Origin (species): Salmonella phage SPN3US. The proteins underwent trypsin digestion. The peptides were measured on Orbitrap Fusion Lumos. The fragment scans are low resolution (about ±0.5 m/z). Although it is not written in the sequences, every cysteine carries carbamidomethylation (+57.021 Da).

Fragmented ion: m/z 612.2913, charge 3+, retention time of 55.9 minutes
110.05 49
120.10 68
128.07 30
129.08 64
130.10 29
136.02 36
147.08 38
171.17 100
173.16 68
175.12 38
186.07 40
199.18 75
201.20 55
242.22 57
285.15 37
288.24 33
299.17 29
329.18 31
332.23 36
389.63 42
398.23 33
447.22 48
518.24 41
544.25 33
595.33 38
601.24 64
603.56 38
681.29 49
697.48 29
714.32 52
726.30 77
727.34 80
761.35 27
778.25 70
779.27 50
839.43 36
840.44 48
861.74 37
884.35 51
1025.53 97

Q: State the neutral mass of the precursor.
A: 1833.852 Da, calculated as (m/z − 1.00728) × 3.

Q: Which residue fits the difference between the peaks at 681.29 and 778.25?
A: The residue matching the gap of 96.96 is proline (P), residue mass 97.05.

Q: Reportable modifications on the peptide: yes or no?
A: Negative.

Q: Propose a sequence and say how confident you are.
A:
1. ISLAGHTDDFPYANGEK | high

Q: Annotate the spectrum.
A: 147.08 (y1 +K), 447.22 (y4 +NGE), 518.24 (y5 +A), 681.29 (y6 +Y), 778.25 (y7 +P), 697.48 (y12^2), 726.30 (y13^2 +G), 861.74 (y16^2 +SLA), 201.20 (b2 +IS), 398.23 (b8^2), 129.08 (y1-H2O), 173.16 (a2), 761.35 (y14^2 or y7-NH3), 110.05 (imm(H)), 120.10 (imm(F)), 136.02 (imm(Y))

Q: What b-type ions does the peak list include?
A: b2 and b8.